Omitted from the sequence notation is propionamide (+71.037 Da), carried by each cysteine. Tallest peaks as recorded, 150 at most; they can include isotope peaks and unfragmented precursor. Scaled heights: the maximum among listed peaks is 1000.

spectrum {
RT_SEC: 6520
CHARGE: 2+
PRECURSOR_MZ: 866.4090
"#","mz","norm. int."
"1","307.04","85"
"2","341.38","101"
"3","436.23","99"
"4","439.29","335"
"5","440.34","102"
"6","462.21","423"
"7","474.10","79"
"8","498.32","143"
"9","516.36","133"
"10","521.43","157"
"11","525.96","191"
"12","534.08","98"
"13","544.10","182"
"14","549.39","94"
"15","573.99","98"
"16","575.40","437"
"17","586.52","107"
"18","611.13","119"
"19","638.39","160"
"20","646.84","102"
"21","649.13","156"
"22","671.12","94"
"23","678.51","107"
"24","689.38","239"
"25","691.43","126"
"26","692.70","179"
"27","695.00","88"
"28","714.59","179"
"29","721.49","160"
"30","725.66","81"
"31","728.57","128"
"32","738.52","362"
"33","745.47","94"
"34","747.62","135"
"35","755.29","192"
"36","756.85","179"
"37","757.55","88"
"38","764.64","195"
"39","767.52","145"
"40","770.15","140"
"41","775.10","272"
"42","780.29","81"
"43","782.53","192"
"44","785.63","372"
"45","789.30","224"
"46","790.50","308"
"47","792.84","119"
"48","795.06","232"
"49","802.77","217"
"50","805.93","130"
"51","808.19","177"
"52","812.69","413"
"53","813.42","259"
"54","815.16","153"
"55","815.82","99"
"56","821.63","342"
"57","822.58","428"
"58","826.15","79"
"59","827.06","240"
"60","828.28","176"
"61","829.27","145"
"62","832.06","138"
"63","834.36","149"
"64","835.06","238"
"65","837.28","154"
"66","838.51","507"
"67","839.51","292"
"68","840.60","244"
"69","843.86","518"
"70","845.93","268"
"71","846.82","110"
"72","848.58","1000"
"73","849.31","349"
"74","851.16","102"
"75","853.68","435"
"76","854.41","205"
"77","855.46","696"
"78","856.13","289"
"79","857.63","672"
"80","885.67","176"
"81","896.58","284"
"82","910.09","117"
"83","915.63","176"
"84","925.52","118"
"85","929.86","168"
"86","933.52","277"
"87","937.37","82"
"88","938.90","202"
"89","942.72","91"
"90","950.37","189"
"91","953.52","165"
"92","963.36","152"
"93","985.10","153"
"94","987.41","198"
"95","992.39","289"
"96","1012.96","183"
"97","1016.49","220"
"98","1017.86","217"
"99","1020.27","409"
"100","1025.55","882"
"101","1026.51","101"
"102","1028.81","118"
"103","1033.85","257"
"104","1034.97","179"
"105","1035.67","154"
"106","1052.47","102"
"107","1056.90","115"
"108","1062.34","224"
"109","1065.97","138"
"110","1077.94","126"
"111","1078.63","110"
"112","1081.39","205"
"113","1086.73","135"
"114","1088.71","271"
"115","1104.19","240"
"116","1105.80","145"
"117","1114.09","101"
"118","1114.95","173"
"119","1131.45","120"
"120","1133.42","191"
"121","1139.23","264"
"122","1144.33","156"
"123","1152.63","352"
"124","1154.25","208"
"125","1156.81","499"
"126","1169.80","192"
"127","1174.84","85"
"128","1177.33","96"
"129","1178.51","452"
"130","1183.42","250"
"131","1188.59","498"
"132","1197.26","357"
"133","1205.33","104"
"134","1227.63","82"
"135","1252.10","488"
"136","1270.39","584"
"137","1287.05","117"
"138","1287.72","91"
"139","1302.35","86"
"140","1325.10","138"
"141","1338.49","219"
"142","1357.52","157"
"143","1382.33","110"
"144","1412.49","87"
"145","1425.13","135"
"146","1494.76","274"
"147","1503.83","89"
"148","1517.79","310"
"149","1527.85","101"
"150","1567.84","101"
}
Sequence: TIDDVYTADYLWEK, almost certain, 99%
Molecular formula: C80H114N16O27; Precursor mass error: -0.3 ppm; Share of listed intensity explained: 16%; Cleavages seen: 8 of 13; From protein: fructose-bisphosphate aldolase (CPZ25_019360, A0A4P9CCH4); Taxon: Eubacterium maltosivorans
Peaks accounted for:
- y3, 462.21
- a5, 516.36
- y4, 575.40
- b6-18, 689.38
- y5, 738.52
- b7-18, 790.50
- y6, 853.68
- prec-18(2+), 857.63
- y8, 1025.55
- y8 M+1, 1026.51
- y9, 1188.59
- y10, 1287.72
- y12, 1517.79
- b13-18, 1567.84

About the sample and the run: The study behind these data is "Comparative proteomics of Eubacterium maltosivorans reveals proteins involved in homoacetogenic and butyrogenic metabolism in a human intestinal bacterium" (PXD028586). Sample source (organism): Eubacterium maltosivorans. The sample: material: cells; time: late exponential phase. Proteolytic enzyme: trypsin. Instrument: LTQ Orbitrap (fragmentation by CID). Fragment tolerance: 0.5 m/z.